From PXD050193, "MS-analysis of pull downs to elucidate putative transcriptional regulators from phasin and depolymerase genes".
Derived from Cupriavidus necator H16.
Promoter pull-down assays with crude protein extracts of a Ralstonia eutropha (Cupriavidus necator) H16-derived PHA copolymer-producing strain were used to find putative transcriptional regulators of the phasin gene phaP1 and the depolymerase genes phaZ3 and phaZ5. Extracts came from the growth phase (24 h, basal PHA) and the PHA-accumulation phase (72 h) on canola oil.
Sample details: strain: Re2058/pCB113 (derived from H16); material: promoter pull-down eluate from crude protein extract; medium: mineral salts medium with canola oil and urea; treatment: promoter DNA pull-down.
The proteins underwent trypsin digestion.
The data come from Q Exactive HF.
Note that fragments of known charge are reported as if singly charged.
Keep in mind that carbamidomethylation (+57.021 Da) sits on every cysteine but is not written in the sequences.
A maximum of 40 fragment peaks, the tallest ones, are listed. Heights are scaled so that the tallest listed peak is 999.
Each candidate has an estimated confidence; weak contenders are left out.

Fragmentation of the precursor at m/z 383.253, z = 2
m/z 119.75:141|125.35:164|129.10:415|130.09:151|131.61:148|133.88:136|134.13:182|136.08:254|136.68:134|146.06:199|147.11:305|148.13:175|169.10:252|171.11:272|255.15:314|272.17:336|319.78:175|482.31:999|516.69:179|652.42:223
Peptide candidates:
#1 LGLPLPR - 0.45
#2 IGLPLPR - 0.45
Identified fragments for the leading candidate:
m/z 119.75:141 n/a|125.35:164 n/a|129.10:415 n/a|130.09:151 n/a|131.61:148 n/a|133.88:136 n/a|134.13:182 n/a|136.08:254 n/a|136.68:134 n/a|146.06:199 n/a|147.11:305 n/a|148.13:175 n/a|169.10:252 n/a|171.11:272 b2|255.15:314 y2-NH3|272.17:336 y2|319.78:175 n/a|482.31:999 y4|516.69:179 n/a|652.42:223 y6